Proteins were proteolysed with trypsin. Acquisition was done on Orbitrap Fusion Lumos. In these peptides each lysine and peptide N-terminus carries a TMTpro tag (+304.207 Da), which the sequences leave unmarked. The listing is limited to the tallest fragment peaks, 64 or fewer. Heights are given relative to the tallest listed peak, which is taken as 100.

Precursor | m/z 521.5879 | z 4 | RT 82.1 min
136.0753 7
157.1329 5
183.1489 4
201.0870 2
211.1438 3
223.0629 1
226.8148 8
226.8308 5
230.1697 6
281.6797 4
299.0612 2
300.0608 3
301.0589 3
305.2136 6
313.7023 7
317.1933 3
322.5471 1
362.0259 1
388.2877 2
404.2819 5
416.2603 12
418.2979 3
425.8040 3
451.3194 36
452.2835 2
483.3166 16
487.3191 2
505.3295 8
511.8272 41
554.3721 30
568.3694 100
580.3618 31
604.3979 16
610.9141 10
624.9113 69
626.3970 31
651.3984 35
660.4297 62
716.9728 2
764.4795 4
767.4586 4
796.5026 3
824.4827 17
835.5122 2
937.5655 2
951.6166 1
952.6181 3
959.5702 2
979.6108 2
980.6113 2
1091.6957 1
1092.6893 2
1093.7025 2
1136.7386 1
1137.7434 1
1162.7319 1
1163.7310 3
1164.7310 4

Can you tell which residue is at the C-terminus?
Lysine [K].

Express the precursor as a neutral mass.
2082.322 Da = 4 × (m/z − 1.00728).

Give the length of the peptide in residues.
It has 11 residues.

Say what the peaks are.
| m/z | ion |
|---|---|
| 568.3694 | b5++ |
| 624.9113 | b6++ |
| 660.4297 | b7++ |
| 511.8272 | b4++ |
| 451.3194 | y1 |
| 651.3984 | y3 |
| 580.3618 | y2 |
| 483.3166 | b3++ |
| 305.2136 | intact tag |
| 764.4795 | y4 |
| 281.6797 | y2-H2O++ |
| 418.2979 | b1 |
| 425.8040 | b2++ |
| 716.9728 | b8++ |
| 201.0870 | internal AE |
| 835.5122 | y5 |

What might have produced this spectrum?
LKDGLLAIAEK (very strong)
Another precursor seems to contribute: VTVYGLPIVAAR [z=3] - y3 317.1933, y4 416.2603, b2 505.3295, b3 604.3979, y6 626.3970, b4 767.4586, y8 796.5026, b5 824.4827, b6 937.5655, y9 959.5702